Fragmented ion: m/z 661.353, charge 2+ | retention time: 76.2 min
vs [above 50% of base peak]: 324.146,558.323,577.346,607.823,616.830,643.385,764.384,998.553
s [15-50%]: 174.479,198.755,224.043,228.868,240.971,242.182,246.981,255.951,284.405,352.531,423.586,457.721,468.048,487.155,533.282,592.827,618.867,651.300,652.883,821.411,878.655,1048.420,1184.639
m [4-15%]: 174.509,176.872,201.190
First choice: HWGGNVLGPKSVA
Probability: 99%
PTMs: none
Elemental formula: C60H92N18O16
Share of listed intensity explained: 49%
Source protein: Large ribosomal subunit protein eL8 (RPL7A, P62424)
Protein's organism: Homo sapiens
Measured neutral mass: 1320.691 Da
Order not shown by the fragments: G3-V6, P9-V12
Marked peaks:
| m/z | ion |
|---|---|
| 324.146 | b2 |
| 558.323 | y6 |
| 592.827 | y12++ |
| 607.823 | b12-H2O++ |
| 616.830 | b12++ |
| 651.300 | b6 |
| 764.384 | b7 |
| 821.411 | b8 |
| 998.553 | y11 |
| 1184.639 | y12 |

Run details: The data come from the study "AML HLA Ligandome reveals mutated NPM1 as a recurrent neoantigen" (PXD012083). The sample derives from Homo sapiens. Which protease was used? None; the peptides were measured undigested. Fragmented using CID.